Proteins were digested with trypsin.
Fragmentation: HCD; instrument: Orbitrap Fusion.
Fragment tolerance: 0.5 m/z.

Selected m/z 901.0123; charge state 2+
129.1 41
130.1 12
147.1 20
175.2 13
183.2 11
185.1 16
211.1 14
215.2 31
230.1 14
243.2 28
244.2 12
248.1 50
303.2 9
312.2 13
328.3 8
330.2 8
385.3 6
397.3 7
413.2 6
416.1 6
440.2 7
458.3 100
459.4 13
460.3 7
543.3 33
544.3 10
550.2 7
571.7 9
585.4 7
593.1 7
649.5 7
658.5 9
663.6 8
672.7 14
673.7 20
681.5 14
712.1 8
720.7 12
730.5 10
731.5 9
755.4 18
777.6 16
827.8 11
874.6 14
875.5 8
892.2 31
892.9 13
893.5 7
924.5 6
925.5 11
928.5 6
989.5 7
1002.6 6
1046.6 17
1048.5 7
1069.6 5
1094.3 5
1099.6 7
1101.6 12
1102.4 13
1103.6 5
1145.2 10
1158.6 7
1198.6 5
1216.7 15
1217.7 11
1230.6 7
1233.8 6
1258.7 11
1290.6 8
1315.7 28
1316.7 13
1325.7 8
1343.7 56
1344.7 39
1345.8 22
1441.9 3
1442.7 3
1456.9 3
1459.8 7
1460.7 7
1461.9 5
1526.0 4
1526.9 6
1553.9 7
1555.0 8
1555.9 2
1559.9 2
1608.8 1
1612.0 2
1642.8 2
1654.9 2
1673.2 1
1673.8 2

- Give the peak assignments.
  [(129.1, "y1-H2O"), (147.1, "y1"), (215.2, "a2"), (230.1, "y2-H2O"), (243.2, "b2"), (248.1, "y2"), (458.3, "y4"), (459.4, "y4 isotope"), (585.4, "b5"), (730.5, "y12 2+"), (777.6, "b13 2+"), (874.6, "y7"), (875.5, "y7 isotope"), (892.2, "precursor-H2O 2+"), (989.5, "y8"), (1198.6, "y10-H2O"), (1216.7, "y10"), (1217.7, "y10 isotope"), (1230.6, "b10"), (1325.7, "b11-H2O"), (1343.7, "b11"), (1441.9, "y12-H2O"), (1459.8, "y12"), (1460.7, "y12 isotope"), (1553.9, "b13"), (1555.0, "b13 isotope"), (1654.9, "b14")]

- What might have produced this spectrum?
  1) ELVDKNIDRFIPITK - 0.99

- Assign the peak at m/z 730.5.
  Peak m/z 730.5 -> y12 2+: the last 12 residues (DKNIDRFIPITK), charge 2+.

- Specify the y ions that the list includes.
  y1, y2, y4, y7, y8, y10 and y12.

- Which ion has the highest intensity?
  The peak at m/z 458.3 belongs to y4, i.e. the last 4 residues (PITK), charge 1+.